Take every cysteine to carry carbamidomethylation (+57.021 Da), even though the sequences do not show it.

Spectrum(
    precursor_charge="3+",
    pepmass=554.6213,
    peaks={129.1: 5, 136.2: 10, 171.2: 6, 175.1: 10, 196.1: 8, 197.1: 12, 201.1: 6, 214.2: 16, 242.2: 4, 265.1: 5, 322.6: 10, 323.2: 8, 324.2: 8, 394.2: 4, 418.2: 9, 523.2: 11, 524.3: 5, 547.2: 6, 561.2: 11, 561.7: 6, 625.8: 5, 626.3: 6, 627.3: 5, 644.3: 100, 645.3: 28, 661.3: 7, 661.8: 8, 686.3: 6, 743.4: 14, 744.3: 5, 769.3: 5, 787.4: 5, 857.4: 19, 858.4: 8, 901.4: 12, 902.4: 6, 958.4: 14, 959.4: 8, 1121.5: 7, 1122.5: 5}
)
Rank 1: QIVAEYTNVPEKDR, probability 0.99
Precursor error: +0.0 ppm; Bond coverage: 11 of 13; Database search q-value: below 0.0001; Stretches of unproven order: Q1-I2, K12-D13
Peak assignments:
136.2,Y immonium
175.1,y1
214.2,a2
242.2,b2
322.6,y5(2+)
323.2,b3-H2O
418.2,y3
523.2,b5-H2O
547.2,y4
561.2,y9(2+)
625.8,y10(2+)
644.3,y5
645.3,y5 iso1
661.8,y11(2+)
686.3,b6-H2O
743.4,y6
787.4,b7-H2O
857.4,y7
858.4,y7 iso1
901.4,b8-H2O
958.4,y8
959.4,y8 iso1
1121.5,y9
1122.5,y9 iso1

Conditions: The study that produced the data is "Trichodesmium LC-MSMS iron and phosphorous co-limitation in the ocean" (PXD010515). Derived from Trichodesmium erythraeum IMS101. Sample details: strain: IMS101. The digesting enzyme was trypsin. Measurements were performed with Orbitrap Fusion as the instrument. MS2 resolution: low (0.5 m/z tolerance).